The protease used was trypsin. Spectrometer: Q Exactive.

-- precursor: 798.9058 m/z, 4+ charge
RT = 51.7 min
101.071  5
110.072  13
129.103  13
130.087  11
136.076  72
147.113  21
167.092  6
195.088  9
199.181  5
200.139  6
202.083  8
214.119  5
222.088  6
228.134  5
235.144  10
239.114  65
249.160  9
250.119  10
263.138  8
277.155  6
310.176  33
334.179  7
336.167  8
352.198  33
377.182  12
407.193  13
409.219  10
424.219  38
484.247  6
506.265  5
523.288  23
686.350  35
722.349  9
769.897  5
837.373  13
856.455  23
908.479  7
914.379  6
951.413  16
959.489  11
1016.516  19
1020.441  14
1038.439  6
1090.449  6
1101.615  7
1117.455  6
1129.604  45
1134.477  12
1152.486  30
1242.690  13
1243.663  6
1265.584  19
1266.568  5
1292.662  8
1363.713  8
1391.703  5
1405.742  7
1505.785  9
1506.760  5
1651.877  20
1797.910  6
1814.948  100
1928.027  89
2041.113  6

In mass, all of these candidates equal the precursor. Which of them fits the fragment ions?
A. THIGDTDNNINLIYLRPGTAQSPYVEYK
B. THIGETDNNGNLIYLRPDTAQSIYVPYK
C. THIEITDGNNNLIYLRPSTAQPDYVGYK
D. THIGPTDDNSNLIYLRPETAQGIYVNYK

Option: D; peptide: THIGPTDDNSNLIYLRPETAQGIYVNYK. Per candidate, the matched b and y ions number 5 for A, 6 for B, 4 for C and 20 for D.

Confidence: confident
Fragment assignments: y15 (1814.948); y16 (1928.027); Imm-Y (136.076); b2 (239.114); y3 (424.219); y5 (686.350); b3 (352.198); y2 (310.176); b11 (1152.486); y4 (523.288); y7 (856.455); y1 (147.113); y14 (1651.877); b12 (1265.584); b9 (951.413); b10-H2O (1020.441); y3-NH3 (407.193); b8 (837.373); y1-H2O (129.103); Imm-H (110.072); b11-H2O (1134.477); int(YVN) (377.182); y1-NH3 (130.087); b4 (409.219); int(YV-CO) (235.144); b7 (722.349); int(IY-CO) (249.160); int(NS) (202.083); int(YV) (263.138); int(GIY) (334.179); int(IY) (277.155); b10 (1038.439); y15-NH3 (1797.910); y17 (2041.113); y8-NH3 2+ (484.247); int(NL-CO) (200.139); int(VN) (214.119); y13 2+ (769.897); Imm-Q (101.071); int(NL) (228.134)